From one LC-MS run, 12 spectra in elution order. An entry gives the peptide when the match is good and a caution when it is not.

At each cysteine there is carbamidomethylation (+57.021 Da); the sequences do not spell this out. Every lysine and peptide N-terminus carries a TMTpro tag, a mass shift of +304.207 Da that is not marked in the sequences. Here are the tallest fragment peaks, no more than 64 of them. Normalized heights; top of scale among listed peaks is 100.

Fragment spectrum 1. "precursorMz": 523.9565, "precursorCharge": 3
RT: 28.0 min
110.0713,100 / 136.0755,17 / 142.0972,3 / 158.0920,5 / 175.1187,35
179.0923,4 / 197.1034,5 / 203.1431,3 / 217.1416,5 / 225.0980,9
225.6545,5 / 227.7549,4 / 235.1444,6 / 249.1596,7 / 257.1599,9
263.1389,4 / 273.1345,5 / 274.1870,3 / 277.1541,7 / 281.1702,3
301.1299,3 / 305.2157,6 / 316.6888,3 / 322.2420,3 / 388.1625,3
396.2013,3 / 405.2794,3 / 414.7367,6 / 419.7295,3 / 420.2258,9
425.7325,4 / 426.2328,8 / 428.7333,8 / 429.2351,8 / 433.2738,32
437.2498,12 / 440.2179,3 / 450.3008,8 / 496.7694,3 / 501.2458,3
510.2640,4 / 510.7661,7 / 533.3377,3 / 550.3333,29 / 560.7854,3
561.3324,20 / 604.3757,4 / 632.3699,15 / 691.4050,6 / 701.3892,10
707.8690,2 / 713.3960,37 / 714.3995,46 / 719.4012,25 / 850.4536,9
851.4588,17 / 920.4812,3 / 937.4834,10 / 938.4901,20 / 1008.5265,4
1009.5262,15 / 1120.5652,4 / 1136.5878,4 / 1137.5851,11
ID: QQASHYLYVR via the M+1 peak, very high, 99%
Chemical formula: C65[13C]7H110N18[15N]2O19
Peak annotations:
mz,ion
110.0713,imm. H
714.3995,y5 iso1
713.3960,y5
175.1187,y1
433.2738,b1
550.3333,y4
719.4012,b4
938.4901,y7 iso1
561.3324,b2
136.0755,imm. Y
851.4588,y6 iso1
632.3699,b3
1009.5262,y8 iso1
437.2498,y3
1137.5851,y9 iso1
701.3892,b4-H2O
937.4834,y7
850.4536,y6
420.2258,y3-NH3
225.0980,internal SH
257.1599,y2-NH3
426.2328,y6++ iso1
429.2351,b5++ iso1
428.7333,b5++
510.7661,b6++ iso1
277.1541,internal YL
249.1596,internal YL-CO
305.2157,cleaved tag
235.1444,internal YV-CO
691.4050,a4
273.1345,internal HY-CO
197.1034,internal SH-CO
158.0920,y1-NH3
425.7325,y6++
510.2640,b6++
1008.5265,y8
263.1389,internal YV
1136.5878,y9
604.3757,a3
419.7295,b5-H2O++
533.3377,a2
405.2794,a1
274.1870,y2
501.2458,internal SHYL
440.2179,internal YLY
388.1625,internal SHY
301.1299,internal HY

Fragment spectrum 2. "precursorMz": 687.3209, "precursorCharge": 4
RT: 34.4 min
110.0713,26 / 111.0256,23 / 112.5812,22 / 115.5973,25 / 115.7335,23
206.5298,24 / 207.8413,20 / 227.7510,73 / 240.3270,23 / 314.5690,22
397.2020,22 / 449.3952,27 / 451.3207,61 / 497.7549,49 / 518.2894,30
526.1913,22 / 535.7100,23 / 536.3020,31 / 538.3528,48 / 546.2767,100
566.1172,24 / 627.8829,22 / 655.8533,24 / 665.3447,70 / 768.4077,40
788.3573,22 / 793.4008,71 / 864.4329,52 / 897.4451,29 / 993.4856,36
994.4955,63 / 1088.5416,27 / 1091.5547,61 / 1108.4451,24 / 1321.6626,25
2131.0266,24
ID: GSSEQAESDNMDVPPEDDSK via the M+1 peak, high, 85%; GSSEQAESDN[Deamidated]MDVPPEDDSK, very low, 15%
Chemical formula: C99[13C]14H179N25[15N]4O47S
Peak annotations under the best match:
mz,ion
546.2767,y7++
793.4008,b5
665.3447,b4
994.4955,y6
451.3207,y1
1091.5547,y7
864.4329,b6
497.7549,y6++
538.3528,y2
768.4077,y4
993.4856,b7
536.3020,b3
518.2894,b3-H2O
897.4451,y5

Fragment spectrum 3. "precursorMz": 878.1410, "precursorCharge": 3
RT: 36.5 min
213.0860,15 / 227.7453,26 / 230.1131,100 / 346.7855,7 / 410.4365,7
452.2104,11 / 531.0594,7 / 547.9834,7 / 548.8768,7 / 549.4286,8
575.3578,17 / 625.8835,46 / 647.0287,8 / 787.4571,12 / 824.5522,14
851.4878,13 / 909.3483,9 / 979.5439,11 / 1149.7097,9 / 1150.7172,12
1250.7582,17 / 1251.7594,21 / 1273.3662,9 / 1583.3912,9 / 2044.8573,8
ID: SKPVETPPEQNGTLTSQPN, high, 90%
Chemical formula: C101[13C]14H188N26[15N]4O39
Peak annotations:
mz,ion
230.1131,y2
625.8835,b6++
1251.7594,b6 iso1
1250.7582,b6
575.3578,b5++
213.0860,y2-NH3
824.5522,b2
851.4878,b10++
787.4571,b9++
1150.7172,b5 iso1
452.2104,internal PPEQ
1149.7097,b5

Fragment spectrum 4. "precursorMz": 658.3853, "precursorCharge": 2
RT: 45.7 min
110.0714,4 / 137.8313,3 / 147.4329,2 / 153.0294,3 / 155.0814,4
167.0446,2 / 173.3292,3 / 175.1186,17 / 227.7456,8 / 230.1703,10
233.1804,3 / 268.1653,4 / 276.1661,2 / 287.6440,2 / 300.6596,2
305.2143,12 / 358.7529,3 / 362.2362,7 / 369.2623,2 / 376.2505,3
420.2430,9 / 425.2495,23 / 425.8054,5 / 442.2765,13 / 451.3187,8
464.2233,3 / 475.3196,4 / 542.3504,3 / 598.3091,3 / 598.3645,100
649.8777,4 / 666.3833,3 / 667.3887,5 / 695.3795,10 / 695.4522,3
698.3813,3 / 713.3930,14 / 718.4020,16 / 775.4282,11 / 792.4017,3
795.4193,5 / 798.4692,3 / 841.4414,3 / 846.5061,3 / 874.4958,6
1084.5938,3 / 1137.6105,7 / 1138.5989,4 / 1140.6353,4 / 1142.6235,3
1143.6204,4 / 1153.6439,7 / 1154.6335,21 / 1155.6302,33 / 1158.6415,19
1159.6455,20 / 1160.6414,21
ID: GLQN[Deamidated]GVPGLR, very high, 99%
Chemical formula: C51[13C]7H99N15[15N]2O17
Peak annotations:
mz,ion
598.3645,y6
425.2495,y4-NH3
175.1186,y1
718.4020,b4
713.3930,y7
442.2765,y4
305.2143,cleaved tag
775.4282,b5
362.2362,b1
874.4958,b6
268.1653,internal PGL
155.0814,internal PG
649.8777,prec-NH3++
475.3196,b2
841.4414,y8

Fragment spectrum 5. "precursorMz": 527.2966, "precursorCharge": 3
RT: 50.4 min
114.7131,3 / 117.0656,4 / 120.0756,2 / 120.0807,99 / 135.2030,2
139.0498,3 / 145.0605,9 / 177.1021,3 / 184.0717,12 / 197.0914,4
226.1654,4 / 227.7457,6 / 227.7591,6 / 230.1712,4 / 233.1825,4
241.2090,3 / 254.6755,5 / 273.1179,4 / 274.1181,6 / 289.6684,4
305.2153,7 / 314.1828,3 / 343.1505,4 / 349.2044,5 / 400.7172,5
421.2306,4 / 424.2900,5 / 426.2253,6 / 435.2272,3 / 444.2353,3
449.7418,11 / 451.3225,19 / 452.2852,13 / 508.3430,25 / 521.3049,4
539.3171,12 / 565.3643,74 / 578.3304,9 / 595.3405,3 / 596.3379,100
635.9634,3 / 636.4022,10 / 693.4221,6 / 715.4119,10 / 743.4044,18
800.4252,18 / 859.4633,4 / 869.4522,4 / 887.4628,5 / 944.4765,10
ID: FSGFGSGAGGK, very high, 99%
Chemical formula: C59[13C]14H112N14[15N]4O20
Peak annotations:
mz,ion
596.3379,b3
120.0807,imm. F
565.3643,y3
508.3430,y2
451.3225,y1
743.4044,b4
800.4252,b5
452.2852,b1
539.3171,b2
636.4022,y4
944.4765,b7
715.4119,a4
145.0605,internal SG
578.3304,b3-H2O
305.2153,cleaved tag
693.4221,y5
424.2900,a1
254.6755,y2++
887.4628,b6
859.4633,a6
117.0656,internal SG-CO
521.3049,b2-H2O
226.1654,y1++
273.1179,internal GSGA
869.4522,b6-H2O

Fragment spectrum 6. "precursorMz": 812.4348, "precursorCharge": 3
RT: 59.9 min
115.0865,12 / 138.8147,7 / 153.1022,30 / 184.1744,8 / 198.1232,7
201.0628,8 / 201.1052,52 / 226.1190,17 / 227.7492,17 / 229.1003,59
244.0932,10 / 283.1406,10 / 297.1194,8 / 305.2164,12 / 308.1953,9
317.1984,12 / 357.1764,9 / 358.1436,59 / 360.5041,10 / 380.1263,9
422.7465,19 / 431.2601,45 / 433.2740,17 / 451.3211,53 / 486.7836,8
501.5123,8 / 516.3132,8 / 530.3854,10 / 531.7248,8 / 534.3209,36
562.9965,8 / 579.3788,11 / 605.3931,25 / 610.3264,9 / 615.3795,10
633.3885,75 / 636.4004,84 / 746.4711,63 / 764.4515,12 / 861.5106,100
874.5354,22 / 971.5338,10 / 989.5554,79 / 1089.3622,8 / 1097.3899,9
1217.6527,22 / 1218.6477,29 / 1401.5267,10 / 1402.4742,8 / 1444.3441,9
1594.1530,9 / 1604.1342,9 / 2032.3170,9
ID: QTVIQDPMPMEPQGQK, very high, 99%
Chemical formula: C93[13C]14H177N23[15N]4O32S2
Peak annotations:
mz,ion
861.5106,y5
636.4004,y3
989.5554,b6
633.3885,b3
746.4711,b4
229.1003,internal PM
358.1436,internal PME
451.3211,y1
201.1052,internal PM-CO
431.2601,y5++
534.3209,b2
1218.6477,y8
605.3931,a3
874.5354,b5
1217.6527,b8
422.7465,y5-NH3++
433.2740,b1
226.1190,internal PQ
305.2164,cleaved tag
764.4515,y4
579.3788,y2
244.0932,internal QD
615.3795,b3-H2O
283.1406,internal PQG
357.1764,internal IQD
516.3132,b2-H2O
198.1232,internal PQ-CO

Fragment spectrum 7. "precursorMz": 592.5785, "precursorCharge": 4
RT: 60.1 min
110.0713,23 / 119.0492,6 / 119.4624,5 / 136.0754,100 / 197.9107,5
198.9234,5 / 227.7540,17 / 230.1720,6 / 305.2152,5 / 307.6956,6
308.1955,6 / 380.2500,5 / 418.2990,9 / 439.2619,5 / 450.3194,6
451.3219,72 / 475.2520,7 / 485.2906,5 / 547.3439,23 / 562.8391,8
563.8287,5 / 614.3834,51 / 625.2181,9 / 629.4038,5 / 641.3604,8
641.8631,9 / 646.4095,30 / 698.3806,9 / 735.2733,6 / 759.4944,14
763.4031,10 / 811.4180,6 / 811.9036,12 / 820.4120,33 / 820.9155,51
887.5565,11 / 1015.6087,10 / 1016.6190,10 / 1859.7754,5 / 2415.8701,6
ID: IEVLQQHENEDIYK via the M+1 peak, very high, 99%
Chemical formula: C93[13C]14H170N22[15N]4O33
Peak annotations:
mz,ion
136.0754,imm. Y
451.3219,y1
614.3834,y2
820.9155,b11++ iso1
820.4120,b11++
646.4095,b3
547.3439,b2
110.0713,imm. H
759.4944,b4
811.9036,b11-NH3++
887.5565,b5
1016.6190,b6 iso1
1015.6087,b6
641.8631,b8++ iso1
698.3806,b9++
418.2990,b1
641.3604,b8++
811.4180,b11-H2O++
308.1955,y2++ iso1
307.6956,y2++
305.2152,cleaved tag

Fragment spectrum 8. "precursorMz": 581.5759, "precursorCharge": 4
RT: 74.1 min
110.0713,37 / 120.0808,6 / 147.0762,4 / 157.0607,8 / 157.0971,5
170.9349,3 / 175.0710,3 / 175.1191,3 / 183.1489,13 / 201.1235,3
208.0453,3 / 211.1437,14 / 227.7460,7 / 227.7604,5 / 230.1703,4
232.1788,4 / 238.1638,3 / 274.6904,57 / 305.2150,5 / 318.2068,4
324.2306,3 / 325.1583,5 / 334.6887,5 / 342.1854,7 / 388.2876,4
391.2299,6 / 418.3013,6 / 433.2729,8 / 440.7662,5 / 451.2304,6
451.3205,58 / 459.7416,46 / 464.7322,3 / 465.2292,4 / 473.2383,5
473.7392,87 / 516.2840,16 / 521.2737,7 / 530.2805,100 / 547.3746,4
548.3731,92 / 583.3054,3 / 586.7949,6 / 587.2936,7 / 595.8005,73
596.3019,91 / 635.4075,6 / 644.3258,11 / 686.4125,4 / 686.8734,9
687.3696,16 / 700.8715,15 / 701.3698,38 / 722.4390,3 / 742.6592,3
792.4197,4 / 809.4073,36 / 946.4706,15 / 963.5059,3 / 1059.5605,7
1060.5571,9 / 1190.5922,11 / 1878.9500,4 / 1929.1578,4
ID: QFNDHLMPLISSSPK via the M+1 peak, very high, 99%
Chemical formula: C92[13C]14H170N22[15N]4O29S
Peak annotations:
mz,ion
530.2805,b6++
548.3731,y2
596.3019,b7++ iso1
473.7392,b5++
595.8005,b7++
451.3205,y1
274.6904,y2++
701.3698,b9++ iso1
110.0713,imm. H
809.4073,b4
946.4706,b5
700.8715,b9++
211.1437,internal PL
183.1489,internal PL-CO
1190.5922,b7
644.3258,b8++
1060.5571,b6 iso1
157.0607,internal SS-H2O
433.2729,b1
342.1854,internal LMP
1059.5605,b6
587.2936,b7-NH3++
521.2737,b6-H2O++
586.7949,b7-H2O++
120.0808,imm. F
635.4075,y3
305.2150,cleaved tag
318.2068,y3++
465.2292,b5-NH3++
792.4197,b11-NH3++
147.0762,internal SS-CO
722.4390,y4
464.7322,b5-H2O++
201.1235,internal IS
175.0710,internal SS
324.2306,internal PLI

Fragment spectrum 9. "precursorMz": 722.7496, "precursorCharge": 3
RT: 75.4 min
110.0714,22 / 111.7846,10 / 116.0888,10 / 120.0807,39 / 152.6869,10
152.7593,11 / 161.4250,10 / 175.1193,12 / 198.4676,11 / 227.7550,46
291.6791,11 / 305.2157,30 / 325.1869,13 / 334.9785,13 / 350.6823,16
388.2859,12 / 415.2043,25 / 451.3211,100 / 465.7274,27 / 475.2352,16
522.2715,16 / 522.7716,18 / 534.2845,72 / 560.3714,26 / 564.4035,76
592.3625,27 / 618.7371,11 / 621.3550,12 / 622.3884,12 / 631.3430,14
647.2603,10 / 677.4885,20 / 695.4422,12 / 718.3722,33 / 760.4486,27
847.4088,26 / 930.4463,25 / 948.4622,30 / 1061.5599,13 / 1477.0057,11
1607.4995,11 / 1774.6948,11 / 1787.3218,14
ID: GGDPSETLQGELILK via the M+1 peak, very high, 99%
Chemical formula: C83[13C]14H163N19[15N]4O31
Peak annotations:
mz,ion
451.3211,y1
564.4035,y2
534.2845,b3
718.3722,b5
305.2157,cleaved tag
948.4622,b7
847.4088,b6
930.4463,b7-H2O
677.4885,y3
631.3430,b4
1061.5599,b8

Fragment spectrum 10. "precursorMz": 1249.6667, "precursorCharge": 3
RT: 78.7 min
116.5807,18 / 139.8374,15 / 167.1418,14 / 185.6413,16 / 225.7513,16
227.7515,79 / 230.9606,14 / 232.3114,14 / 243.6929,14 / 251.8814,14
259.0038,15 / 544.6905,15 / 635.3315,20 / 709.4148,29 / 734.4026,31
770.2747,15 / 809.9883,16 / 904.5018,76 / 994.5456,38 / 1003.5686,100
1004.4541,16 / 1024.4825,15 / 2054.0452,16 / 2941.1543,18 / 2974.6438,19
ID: SNEVVAVPTNGTVNNVAQEPVNTLGDISGNK via the M+1 peak, low, 40%; SNEVVAVPTN[Deamidated]GTVNNVAQEPVNTLGDISGNK, very low, 10%
Peak annotations under the best match:
mz,ion
1003.5686,b7
904.5018,b6
994.5456,y7
734.4026,b4
709.4148,y4
635.3315,b3

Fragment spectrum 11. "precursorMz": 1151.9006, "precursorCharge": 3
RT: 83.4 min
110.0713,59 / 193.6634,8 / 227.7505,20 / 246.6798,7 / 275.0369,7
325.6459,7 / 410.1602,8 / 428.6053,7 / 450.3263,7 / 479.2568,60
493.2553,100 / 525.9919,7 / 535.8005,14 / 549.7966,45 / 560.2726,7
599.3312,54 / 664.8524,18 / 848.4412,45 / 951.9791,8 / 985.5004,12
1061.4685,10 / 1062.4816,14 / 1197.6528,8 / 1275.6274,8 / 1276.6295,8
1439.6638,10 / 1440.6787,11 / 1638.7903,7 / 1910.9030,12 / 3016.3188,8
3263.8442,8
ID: VASGNDHLVMLTADGDLYTLGCGEQGQLGR via the M+2 peak, low, 50%
Peak annotations:
mz,ion
493.2553,b7++
110.0713,imm. H
599.3312,b9++
549.7966,b8++
848.4412,b6
664.8524,b10++
985.5004,b7
1061.4685,y10
1197.6528,b9

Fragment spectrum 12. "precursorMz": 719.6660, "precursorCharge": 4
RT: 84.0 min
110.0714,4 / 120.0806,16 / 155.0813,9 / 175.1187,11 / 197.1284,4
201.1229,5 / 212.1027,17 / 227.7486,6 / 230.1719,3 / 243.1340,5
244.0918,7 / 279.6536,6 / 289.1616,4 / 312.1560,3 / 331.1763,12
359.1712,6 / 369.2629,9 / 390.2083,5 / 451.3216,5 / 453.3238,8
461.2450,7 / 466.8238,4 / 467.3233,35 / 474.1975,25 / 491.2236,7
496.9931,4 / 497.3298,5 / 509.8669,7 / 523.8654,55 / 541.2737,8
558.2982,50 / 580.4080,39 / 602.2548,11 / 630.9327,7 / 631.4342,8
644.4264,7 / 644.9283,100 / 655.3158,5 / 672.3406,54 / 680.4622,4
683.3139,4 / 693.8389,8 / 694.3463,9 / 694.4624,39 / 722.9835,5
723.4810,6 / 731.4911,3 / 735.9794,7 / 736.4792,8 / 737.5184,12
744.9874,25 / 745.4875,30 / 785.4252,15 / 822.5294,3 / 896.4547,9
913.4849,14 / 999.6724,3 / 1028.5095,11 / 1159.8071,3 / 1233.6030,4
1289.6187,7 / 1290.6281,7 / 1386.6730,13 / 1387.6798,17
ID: KPVILEVTPGGFDQINPATNR via the M+1 peak, very high, 99%
Chemical formula: C117[13C]14H214N30[15N]4O37
Peak annotations:
mz,ion
644.9283,b6++
523.8654,b4++
672.3406,y6
558.2982,y5
694.4624,b7++
580.4080,b5++
467.3233,b3++
745.4875,b8++ iso1
474.1975,internal PGGFD
744.9874,b8++
212.1027,internal NP
1387.6798,y13 iso1
120.0806,imm. F
785.4252,y7
913.4849,y8
1386.6730,y13
737.5184,b1
602.2548,internal PGGFDQ
175.1187,y1
1028.5095,y9
155.0813,internal PG
369.2629,b1++
896.4547,y8-NH3
694.3463,y13++ iso1
736.4792,b8-NH3++
541.2737,y5-NH3
693.8389,y13++
244.0918,internal DQ
1290.6281,y12 iso1
1289.6187,y12
735.9794,b8-H2O++
461.2450,y4
359.1712,internal PGGF
279.6536,y5++
390.2083,y3
243.1340,internal LE
655.3158,y6-NH3
201.1229,internal VT
289.1616,y2
197.1284,internal PV
1159.8071,b5

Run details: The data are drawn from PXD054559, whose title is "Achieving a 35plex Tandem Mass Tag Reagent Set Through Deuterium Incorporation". Species: Homo sapiens. Experimental condition: material: cells. Cleaved with trypsin. The data were collected using HCD fragmentation.